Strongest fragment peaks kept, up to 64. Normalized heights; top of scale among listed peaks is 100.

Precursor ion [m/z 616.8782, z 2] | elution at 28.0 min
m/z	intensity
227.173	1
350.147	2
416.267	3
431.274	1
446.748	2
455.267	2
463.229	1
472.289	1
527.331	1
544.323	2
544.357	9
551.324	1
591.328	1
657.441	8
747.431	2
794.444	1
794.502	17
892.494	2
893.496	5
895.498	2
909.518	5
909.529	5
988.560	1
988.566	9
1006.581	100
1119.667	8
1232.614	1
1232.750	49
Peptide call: LIPDHIKRQL
Match probability: 0.99
Mods: none; Share of listed intensity explained: 90%; Backbone bonds with an ion: 7 of 9; Measured neutral mass: 1231.742 Da
Fragment ions:
- y3, 416.27
- y4, 544.36
- y5, 657.44
- y6, 794.50
- y7, 909.53
- y7²⁺, 455.27
- y8, 1006.58
- y9, 1119.67
- b2, 227.17
- y4-NH3, 527.33
- y7-NH3, 892.49
- y8-H2O, 988.57
- p, 1232.75
- int PDH, 350.15
- int IPDH, 463.23
- int PDHIK, 591.33
- int PDHIKR, 747.43

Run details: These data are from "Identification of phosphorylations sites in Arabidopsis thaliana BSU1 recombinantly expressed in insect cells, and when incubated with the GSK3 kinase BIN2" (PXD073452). The material is from Arabidopsis thaliana. The study maps in vitro phosphorylation sites of the Arabidopsis phosphatase BSU1 (Kelch domain, phosphatase domain and full-length protein) expressed in baculovirus-infected insect cells. The proteins were analysed alone (control) or after incubation with the GSK3 kinase BIN2 expressed in E. coli, with ATP and MgCl2. Cleaved with chymotrypsin.